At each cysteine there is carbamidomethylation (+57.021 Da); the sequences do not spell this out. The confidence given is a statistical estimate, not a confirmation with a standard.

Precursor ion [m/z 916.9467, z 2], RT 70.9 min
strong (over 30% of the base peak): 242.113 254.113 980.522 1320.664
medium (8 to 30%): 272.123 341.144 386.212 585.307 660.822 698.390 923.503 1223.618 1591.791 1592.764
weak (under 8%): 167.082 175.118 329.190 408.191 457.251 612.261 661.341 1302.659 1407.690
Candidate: (+42.01)-AQPSSPGGEGPQLGAAGGPR
ID confidence: 0.99
Alternatives: nothing close
Modified residues: acetylation on the N-terminus | Chemical formula: C76H121N25O28 | Intensity explained: 89% | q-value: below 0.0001 | Organism: Mus musculus
Annotation:
  175.118 y1+
  242.113 b2+
  254.113 int PSS-H2O
  272.123 int PSS
  329.190 y3+
  341.144 int PGGE
  386.212 y4+
  408.191 b4-H2O+
  457.251 y5+
  585.307 y7+
  698.390 y8+
  923.503 y10+
  980.522 y11+
  1223.618 y14+
  1302.659 y15-H2O+
  1320.664 y15+
  1407.690 y16+
  1591.791 y18+

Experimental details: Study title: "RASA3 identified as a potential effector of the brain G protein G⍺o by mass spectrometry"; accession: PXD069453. In terms of species, the sample is from Mus musculus. Protein digestion was performed with trypsin. Note that the instrument was Q Exactive Plus.